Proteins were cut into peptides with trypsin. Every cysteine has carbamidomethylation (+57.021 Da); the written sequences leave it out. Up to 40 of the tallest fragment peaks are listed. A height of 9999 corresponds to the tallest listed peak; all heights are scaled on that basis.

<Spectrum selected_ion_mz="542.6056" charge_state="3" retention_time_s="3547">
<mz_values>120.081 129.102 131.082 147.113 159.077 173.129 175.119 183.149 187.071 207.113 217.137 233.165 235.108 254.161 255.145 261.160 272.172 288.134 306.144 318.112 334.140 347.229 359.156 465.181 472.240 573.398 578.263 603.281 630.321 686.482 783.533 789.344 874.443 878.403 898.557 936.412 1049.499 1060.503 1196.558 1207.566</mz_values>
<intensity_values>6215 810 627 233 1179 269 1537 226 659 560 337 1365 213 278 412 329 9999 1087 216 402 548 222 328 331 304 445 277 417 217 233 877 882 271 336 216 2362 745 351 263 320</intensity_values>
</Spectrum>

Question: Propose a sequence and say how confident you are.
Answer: ASFIFGEMLKDDPR (confident, 99%)

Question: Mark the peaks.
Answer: [(175.119, "y1"), (272.172, "y2"), (630.321, "y5"), (874.443, "y7"), (1060.503, "y9"), (1207.566, "y10"), (159.077, "b2"), (306.144, "b3"), (254.161, "y2-H2O"), (255.145, "y2-NH3"), (288.134, "b3-H2O"), (131.082, "a2"), (207.113, "internal-SF-CO"), (233.165, "internal-FI-CO"), (235.108, "internal-SF"), (261.160, "internal-FI"), (318.112, "internal-GEM"), (334.140, "internal-FGE"), (359.156, "internal-KDD"), (465.181, "internal-FGEM"), (472.240, "internal-LKDD"), (120.081, "imm(F)")]
Likely also present: DADPILISLK [z=2] - y1 147.113, b2 187.071, y3 347.229, y5 573.398, y6 686.482, y7 783.533, y8 898.557